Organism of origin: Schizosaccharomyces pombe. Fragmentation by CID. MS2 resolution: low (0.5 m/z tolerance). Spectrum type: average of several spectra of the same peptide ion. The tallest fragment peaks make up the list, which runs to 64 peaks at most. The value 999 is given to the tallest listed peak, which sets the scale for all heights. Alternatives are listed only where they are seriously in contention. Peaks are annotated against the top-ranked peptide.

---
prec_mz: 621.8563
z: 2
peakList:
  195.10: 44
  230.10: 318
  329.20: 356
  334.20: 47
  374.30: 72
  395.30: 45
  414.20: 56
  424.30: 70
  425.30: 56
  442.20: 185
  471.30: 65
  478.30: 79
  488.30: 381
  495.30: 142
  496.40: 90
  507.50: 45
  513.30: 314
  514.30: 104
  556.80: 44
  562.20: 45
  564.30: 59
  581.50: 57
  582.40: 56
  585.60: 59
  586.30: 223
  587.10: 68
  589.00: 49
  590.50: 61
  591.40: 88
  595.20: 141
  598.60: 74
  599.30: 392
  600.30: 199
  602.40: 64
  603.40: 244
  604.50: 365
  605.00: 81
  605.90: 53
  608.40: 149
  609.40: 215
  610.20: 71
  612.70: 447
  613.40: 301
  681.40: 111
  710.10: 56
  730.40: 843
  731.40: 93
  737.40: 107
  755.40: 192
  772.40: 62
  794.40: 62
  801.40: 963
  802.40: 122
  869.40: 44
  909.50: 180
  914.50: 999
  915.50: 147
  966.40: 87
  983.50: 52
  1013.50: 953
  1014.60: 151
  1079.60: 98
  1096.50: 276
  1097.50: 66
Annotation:
b2 230.10
b3 329.20
y3 374.30
a4 414.20
b4-18 424.30
b4 442.20
y4-17 471.30
y4 488.30
b5-18 495.30
y9^2+ 507.50
b5 513.30
b5 M+1 514.30
b6-18 608.40
b6-17 609.40
precursor-18^2+ 612.70
y6 730.40
y6 M+1 731.40
b7-18 737.40
b7 755.40
y7 801.40
y7 M+1 802.40
b8 869.40
y8 914.50
y8 M+1 915.50
b9-17 966.40
b9 983.50
y9 1013.50
y9 M+1 1014.60
b10-17 1079.60
b10 1096.50
b10 M+1 1097.50
Proposed peptides: {"TQVLALENNIK": "99%"}
Modifications: none
Chemical formula: C54H95N15O18
Calculated mass: 1241.6980 Da
Cleavages seen: 8 of 10
Source protein: 3-isopropylmalate dehydratase (leu2, O14289)
Residues: 93-103